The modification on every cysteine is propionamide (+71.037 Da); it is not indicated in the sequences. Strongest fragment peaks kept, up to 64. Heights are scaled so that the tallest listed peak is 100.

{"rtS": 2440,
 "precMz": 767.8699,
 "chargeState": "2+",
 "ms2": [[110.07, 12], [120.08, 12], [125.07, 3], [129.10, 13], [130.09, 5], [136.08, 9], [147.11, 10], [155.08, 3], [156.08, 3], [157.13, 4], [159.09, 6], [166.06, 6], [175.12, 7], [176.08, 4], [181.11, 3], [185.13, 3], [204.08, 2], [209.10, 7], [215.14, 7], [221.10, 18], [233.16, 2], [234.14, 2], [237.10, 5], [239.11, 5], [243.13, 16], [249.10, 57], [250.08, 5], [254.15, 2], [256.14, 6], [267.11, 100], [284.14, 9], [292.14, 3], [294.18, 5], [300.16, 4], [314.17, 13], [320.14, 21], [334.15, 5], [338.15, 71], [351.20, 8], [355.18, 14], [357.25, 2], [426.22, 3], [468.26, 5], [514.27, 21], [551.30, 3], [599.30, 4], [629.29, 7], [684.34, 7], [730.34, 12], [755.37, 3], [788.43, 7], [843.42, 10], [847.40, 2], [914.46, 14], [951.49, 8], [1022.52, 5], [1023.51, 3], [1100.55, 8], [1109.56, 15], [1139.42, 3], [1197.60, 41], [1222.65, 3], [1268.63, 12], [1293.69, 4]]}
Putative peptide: EHAPWALTDYGFK
Confidence: almost certain, 99%
Theoretical neutral mass: 1533.7252 Da; Precursor error: +0.0 ppm; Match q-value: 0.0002; Precursor neutral mass: 1533.725 Da; Order not shown by the fragments: E1-H2
Ion assignments:
m/z 267.11: b2
m/z 338.15: b3
m/z 249.10: b2-H2O
m/z 1197.60: y10
m/z 320.14: b3-H2O
m/z 514.27: y4
m/z 914.46: y8
m/z 355.18: internal APW
m/z 129.10: y1-H2O
m/z 110.07: H immonium
m/z 120.08: F immonium
m/z 730.34: y6
m/z 1268.63: y11
m/z 843.42: y7
m/z 147.11: y1
m/z 284.14: internal PW
m/z 136.08: Y immonium
m/z 351.20: y3
m/z 1100.55: y9
m/z 629.29: y5
m/z 215.14: internal LT
m/z 684.34: internal PWALTD
m/z 209.10: internal HA
m/z 256.14: internal PW-CO
m/z 159.09: W immonium
m/z 239.11: a2
m/z 294.18: y2
m/z 130.09: y1-NH3
m/z 468.26: internal PWAL
m/z 599.30: y10^2
m/z 157.13: internal AL-CO
m/z 185.13: internal AL
m/z 426.22: internal APWA
m/z 181.11: internal HA-CO

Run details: Digestion enzyme: trypsin. The instrument was Q Exactive.